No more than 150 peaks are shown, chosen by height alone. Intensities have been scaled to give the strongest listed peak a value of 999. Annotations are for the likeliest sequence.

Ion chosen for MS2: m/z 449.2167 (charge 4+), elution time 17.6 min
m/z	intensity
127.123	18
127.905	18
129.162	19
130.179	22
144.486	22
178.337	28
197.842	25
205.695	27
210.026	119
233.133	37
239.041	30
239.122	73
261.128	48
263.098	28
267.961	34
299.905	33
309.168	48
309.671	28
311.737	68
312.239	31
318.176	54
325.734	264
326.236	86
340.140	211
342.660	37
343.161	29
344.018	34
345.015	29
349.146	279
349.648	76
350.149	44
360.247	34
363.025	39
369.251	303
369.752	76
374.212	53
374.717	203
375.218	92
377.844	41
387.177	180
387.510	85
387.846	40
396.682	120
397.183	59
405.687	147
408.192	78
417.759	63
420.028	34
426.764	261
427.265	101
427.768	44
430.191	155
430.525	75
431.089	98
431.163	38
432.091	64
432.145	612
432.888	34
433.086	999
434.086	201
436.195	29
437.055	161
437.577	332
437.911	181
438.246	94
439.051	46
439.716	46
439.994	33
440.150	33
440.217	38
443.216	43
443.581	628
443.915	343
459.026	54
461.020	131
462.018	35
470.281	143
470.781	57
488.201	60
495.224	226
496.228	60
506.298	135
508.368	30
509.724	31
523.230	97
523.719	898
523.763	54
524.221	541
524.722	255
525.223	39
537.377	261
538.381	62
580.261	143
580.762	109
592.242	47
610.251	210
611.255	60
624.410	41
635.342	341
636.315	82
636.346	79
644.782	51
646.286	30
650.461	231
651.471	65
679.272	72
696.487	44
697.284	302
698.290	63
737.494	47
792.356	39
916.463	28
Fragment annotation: 506.30: y4, 635.34: y5, 318.18: y5^2, 374.72: y6^2, 488.20: b9^2, 523.72: b10^2, 580.26: b11^2, 387.18: b11^3, 644.78: b12^2, 430.19: b12^3, 309.17: y5-18^2, 309.67: y5-18^2 isotope, 375.22: y6^2 isotope, 387.51: b11^3 isotope, 387.85: b11^3 2nd isotope, 430.53: b12^3 isotope, 524.22: b10^2 isotope, 524.72: b10^2 2nd isotope, 525.22: b10^2 3rd isotope, 580.76: b11^2 isotope, 636.35: y5 isotope
Best hit: HGVHDENEGAIEVKPY
Confidence: 0.55
Could also be: something else [0.45]
Measured neutral mass: 1792.838 Da

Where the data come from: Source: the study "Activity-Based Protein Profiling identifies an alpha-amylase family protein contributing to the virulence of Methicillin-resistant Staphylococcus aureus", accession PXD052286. The sample material stems from Staphylococcus aureus. Sample conditions: strain: USA300 JE2; material: cells; medium: tryptic soy agar with 100 mM MgCl2; time: 24 h growth; extract: streptavidin enrichment of probe-labelled proteins. Proteolysis was carried out with trypsin. MS/MS on LTQ Orbitrap, fragmentation by CID.